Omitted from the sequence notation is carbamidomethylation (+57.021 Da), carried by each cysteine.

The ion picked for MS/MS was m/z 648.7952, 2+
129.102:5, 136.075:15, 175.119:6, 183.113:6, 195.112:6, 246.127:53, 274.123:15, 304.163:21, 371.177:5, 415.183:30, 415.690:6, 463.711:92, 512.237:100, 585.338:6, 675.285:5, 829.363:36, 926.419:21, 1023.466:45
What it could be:
#1 CLPPPGPCEGGR (fairly confident, 90%)
Cleavages seen: 5 of 11; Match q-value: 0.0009; Protein match: Serine protease HTRA1 (HTRA1, A0A8C0RQ32); Order taken from the database: C1-L2, P5-G6, P7-G11
Ion assignments: y1 175.119, int(PP) 195.112, a2 246.127, b2 274.123, b3 371.177, y8(2+) 415.183, y9(2+) 463.711, y10(2+) 512.237, y6 675.285, y8 829.363, y9 926.419, y10 1023.466

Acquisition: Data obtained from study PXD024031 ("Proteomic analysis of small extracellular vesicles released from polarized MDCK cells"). Species: Canis lupus familiaris. The protein sample was treated with trypsin for digestion. The peptides were measured on Q Exactive.